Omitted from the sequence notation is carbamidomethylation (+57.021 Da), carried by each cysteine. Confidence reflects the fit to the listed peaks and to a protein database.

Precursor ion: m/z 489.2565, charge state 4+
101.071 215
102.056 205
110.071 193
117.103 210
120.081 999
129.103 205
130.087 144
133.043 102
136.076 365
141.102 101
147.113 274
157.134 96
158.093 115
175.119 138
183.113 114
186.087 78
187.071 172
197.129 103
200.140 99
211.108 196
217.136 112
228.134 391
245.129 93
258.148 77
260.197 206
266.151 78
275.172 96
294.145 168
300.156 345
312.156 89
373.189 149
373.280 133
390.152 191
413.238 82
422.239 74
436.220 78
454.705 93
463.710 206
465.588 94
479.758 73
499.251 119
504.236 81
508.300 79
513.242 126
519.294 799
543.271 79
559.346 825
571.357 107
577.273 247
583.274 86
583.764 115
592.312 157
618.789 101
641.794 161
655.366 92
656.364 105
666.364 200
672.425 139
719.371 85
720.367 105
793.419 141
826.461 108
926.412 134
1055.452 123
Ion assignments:
Imm-Q: 101.07
Imm-E: 102.06
Imm-H: 110.07
y1-18: 129.10
y1-17: 130.09
Imm-Y: 136.08
y1: 147.11
a2: 200.14
b2-17: 211.11
b2: 228.13
y2: 260.20
internal EIG: 300.16
y3: 373.28
internal IGEL: 413.24
b8-18^2: 454.71
b8^2: 463.71
b9-18^2: 504.24
b9^2: 513.24
y5: 559.35
b10^2: 577.27
b11^2: 641.79
y6: 672.43
b8: 926.41
Top hit: VQSSYHHSVQEIGELLK - confident
Mods: none; Calculated mass: 1952.9956 Da; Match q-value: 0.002; From protein: N-alpha-acetyltransferase 25, NatB auxiliary subunit (NAA25, A0A1D5P768); Precursor neutral mass: 1952.997 Da

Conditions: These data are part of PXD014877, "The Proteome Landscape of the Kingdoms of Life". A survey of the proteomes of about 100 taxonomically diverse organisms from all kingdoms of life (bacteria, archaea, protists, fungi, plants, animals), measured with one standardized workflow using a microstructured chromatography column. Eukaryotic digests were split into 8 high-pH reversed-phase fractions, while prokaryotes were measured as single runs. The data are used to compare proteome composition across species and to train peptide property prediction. Conditions of this sample: organism: Gallus gallus; fraction: high-pH fraction 7. The digestion used trypsin. Mass spectrometer: Q Exactive. Fragmentation method: HCD.